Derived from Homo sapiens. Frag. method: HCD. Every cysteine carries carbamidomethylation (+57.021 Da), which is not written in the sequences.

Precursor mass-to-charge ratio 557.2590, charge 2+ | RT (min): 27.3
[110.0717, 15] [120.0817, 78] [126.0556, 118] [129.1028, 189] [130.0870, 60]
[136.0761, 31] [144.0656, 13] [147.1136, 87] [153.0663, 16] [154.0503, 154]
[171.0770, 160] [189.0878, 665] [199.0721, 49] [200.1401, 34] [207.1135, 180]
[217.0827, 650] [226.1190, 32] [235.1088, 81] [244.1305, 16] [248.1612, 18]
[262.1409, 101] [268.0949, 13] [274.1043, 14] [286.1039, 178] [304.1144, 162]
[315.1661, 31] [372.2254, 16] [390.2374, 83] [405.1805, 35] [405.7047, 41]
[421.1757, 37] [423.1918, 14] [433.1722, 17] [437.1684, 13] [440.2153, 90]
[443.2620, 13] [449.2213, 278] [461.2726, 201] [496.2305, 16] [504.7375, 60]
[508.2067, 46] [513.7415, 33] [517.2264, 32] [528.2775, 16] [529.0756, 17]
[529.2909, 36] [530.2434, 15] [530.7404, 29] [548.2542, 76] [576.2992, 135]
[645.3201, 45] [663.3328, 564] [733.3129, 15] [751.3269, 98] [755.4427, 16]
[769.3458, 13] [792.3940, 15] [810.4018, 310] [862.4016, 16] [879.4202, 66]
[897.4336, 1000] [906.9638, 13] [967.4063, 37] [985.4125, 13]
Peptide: SESFSDAKDK
Match probability: 0.99
Other possibilities: none
Mods: none; Error: +4.4 ppm; Explained intensity: 85%; Cleavages seen: 9 of 9; Species: Homo sapiens
Fragment annotation: y1 +K (147.1136) | y2 +D (262.1409) | y3 +K (390.2374) | y4 +A (461.2726) | y5 +D (576.2992) | y6 +S (663.3328) | y7 +F (810.4018) | y7(2+) (405.7047) | y8 +S (897.4336) | y8(2+) (449.2213) | y9(2+) +E (513.7415) | b2 +SE (217.0827) | b3 +S (304.1144) | b9 (967.4063) | y1-H2O (129.1028) | y1-NH3 (130.0870) | y2-H2O (244.1305) | y3-H2O (372.2254) | y4-H2O (443.2620) | y6-H2O (645.3201) | y7-H2O (792.3940) | y8-H2O (879.4202) | y8-H2O(2+) (440.2153) | y9-H2O(2+) (504.7375) | b2-H2O (199.0721) | b3-H2O (286.1039) | b4-H2O (433.1722) | a2 (189.0878) | precursor-H2O(2+) (548.2542) | int. AK (200.1401) | int. SF-CO (207.1135) | int. SF (235.1088) | int. SDA (274.1043) | int. DAK (315.1661) | int. FSDA (421.1757) | int. SFSD (437.1684) | F immonium (120.0817)